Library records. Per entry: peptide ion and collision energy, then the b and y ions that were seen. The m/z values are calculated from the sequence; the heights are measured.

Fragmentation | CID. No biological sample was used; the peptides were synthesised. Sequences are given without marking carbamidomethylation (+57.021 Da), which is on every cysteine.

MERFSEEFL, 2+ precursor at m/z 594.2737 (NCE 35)
261.090 29 b2
279.170 173 y2
326.150 1 b5(2+)
408.213 36 y3
417.191 60 b3
455.192 91 b7(2+)
464.232 39 y7(2+)
528.726 1000 b8(2+)
528.753 1000 y8(2+)
537.255 139 y4
564.260 44 b4
624.288 13 y5
651.292 45 b5
771.356 34 y6
780.334 115 b6
909.377 416 b7
927.457 59 y7
1056.446 202 b8
1056.500 202 y8

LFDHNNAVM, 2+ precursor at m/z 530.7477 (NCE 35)
150.058 34 y1
249.127 161 y2
257.126 2 b4(2+)
261.160 23 b2
314.148 4 b5(2+)
320.164 9 y3
343.158 5 y6(2+)
371.169 11 b6(2+)
376.187 12 b3
406.688 292 b7(2+)
434.207 53 y4
456.222 865 b8(2+)
474.206 48 y8(2+)
513.246 154 b4
548.250 6 y5
627.289 17 b5
685.309 8 y6
741.331 45 b6
800.336 44 y7
812.369 501 b7
911.437 1000 b8
947.404 5 y8

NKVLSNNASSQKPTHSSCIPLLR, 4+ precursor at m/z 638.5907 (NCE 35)
201.147 28 y3(2+)
228.152 29 b4(2+)
243.145 112 b2
288.203 6 y2
306.216 18 y5(2+)
328.690 30 b6(2+)
342.214 234 b3
361.531 19 y9(3+)
385.711 44 b7(2+)
386.231 99 y6(2+)
395.213 9 y10(3+)
401.287 23 y3
421.230 72 b8(2+)
429.747 25 y7(2+)
455.298 90 b4
456.913 13 b13(3+)
464.746 76 b9(2+)
470.262 28 y12(3+)
473.263 33 y8(2+)
490.595 35 b14(3+)
498.340 275 y4
508.262 65 b10(2+)
536.281 128 b15(3+)
541.792 96 y9(2+)
542.330 102 b5
565.292 149 b16(3+)
570.970 139 y15(3+)
572.291 82 b11(2+)
592.316 94 y10(2+)
594.303 111 b17(3+)
611.424 189 y5
632.663 213 y17(3+)
647.646 32 b18(3+)
670.678 135 y18(3+)
684.865 51 b13(2+)
685.341 72 b19(3+)
699.688 268 y19(3+)
704.890 127 y12(2+)
735.389 74 b14(2+)
755.387 88 b21(3+)
768.919 113 y13(2+)
770.406 1000 y21(3+)
770.416 1000 b7
771.455 637 y6
793.081 85 b22(3+)
803.918 220 b15(2+)
812.435 189 y14(2+)
841.453 72 b8
847.434 64 b16(2+)
855.951 383 y15(2+)
858.487 98 y7
890.950 29 b17(2+)
891.470 85 y16(2+)
928.485 15 b9
945.519 33 y8
948.491 100 y17(2+)
1005.513 21 y18(2+)
1015.517 18 b10
1027.508 36 b19(2+)
1049.029 71 y19(2+)
1082.578 18 y9
1105.571 37 y20(2+)
1132.576 10 b21(2+)
1280.678 3 y11

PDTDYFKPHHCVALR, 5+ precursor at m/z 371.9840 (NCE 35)
144.605 8 y2(2+)
175.119 93 y1
180.124 37 y3(2+)
213.087 67 b2
229.658 20 y4(2+)
252.471 1 y6(3+)
288.203 1000 y2
298.157 17 y7(3+)
309.673 84 y5(2+)
314.135 107 b3
330.508 28 y8(3+)
359.240 906 y3
378.203 50 y6(2+)
413.524 281 b10(3+)
429.162 803 b4
446.732 37 y7(2+)
466.868 650 b11(3+)
476.584 432 y11(3+)
495.259 203 y8(2+)
514.926 100 y12(3+)
523.570 186 b13(3+)
548.609 6 y13(3+)
551.254 134 b9(2+)
559.306 26 y9(2+)
561.265 5 b14(3+)
586.951 3 y14(3+)
592.225 40 b5
618.339 15 y5
619.783 33 b10(2+)
739.293 12 b6
749.333 4 b12(2+)
755.398 8 y6

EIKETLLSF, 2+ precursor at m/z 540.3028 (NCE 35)
166.086 262 y1
243.134 36 b2
253.118 1000 y2
301.163 1 b5(2+)
357.705 1 b6(2+)
366.202 265 y3
371.229 11 b3
414.247 16 b7(2+)
419.239 17 y7(2+)
457.763 137 b8(2+)
475.781 3 y8(2+)
479.286 68 y4
500.271 16 b4
580.334 23 y5
601.319 36 b5
709.377 43 y6
714.403 113 b6
827.487 340 b7
837.472 147 y7
914.519 161 b8
950.556 1 y8

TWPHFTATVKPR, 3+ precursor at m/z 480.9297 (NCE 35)
175.119 7 y1
250.171 1 y4(2+)
272.172 7 y2
288.134 261 b2
300.695 2 y5(2+)
335.161 4 b5(2+)
336.214 6 y6(2+)
385.187 312 b3
385.685 312 b6(2+)
386.737 8 y7(2+)
400.267 16 y3
421.203 5 b7(2+)
460.272 46 y8(2+)
471.727 110 b8(2+)
499.335 8 y4
521.261 4 b9(2+)
522.246 5 b4
528.801 22 y9(2+)
577.327 1000 y10(2+)
585.309 3 b10(2+)
600.383 10 y5
633.835 12 b11(2+)
669.314 5 b5
670.367 3 y11(2+)
671.420 16 y6
772.468 4 y7
841.399 2 b7
919.536 12 y8
942.447 1 b8

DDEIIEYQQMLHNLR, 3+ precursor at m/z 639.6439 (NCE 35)
231.061 47 b2
270.156 4 y4(2+)
288.203 3 y2
360.104 154 b3
392.218 6 y6(2+)
402.246 4 y3
456.248 13 y7(2+)
473.188 146 b4
520.277 31 y8(2+)
539.305 6 y4
586.272 60 b5
601.809 123 y9(2+)
652.389 2 y5
666.330 203 y10(2+)
715.314 22 b6
722.872 1000 y11(2+)
758.343 2 b12(2+)
779.414 305 y12(2+)
783.429 3 y6
815.364 2 b13(2+)
843.935 226 y13(2+)
871.906 7 b14(2+)
878.378 8 b7
901.449 5 y14(2+)
911.488 1 y7
1006.436 4 b8
1039.547 1 y8
1134.495 2 b9
1202.610 1 y9
1265.535 1 b10
1378.620 1 b11